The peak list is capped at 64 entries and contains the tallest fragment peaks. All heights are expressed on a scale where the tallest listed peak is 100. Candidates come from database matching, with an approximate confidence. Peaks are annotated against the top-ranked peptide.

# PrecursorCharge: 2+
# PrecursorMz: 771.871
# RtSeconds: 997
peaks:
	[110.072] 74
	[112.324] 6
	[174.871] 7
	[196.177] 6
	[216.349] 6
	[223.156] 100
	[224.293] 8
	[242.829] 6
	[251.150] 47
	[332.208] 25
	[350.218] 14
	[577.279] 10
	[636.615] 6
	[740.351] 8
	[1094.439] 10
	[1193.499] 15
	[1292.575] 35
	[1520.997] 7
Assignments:
- 577.279: y6
- 740.351: y7
- 1094.439: y10
- 1193.499: y11
- 1292.575: y12
- 251.150: b2
- 350.218: b3
- 332.208: b3-H2O
- 223.156: a2
- 110.072: immonium H
Interpretation: HIVVC[+57.0215]GHYGC[+57.0215]GGVK (0.90)
Theoretical neutral mass: 1541.7231 Da
Cleavages seen: 5 of 13
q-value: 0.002
Organism: Sordaria macrospora
Neutral mass: 1541.727 Da

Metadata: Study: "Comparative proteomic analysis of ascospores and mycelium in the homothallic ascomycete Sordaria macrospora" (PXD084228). The material is from Sordaria macrospora. Experimental condition: genotype: wild type; medium: SWG medium. The protease here was trypsin. Spectra were acquired by HCD fragmentation; the instrument was Q Exactive HF.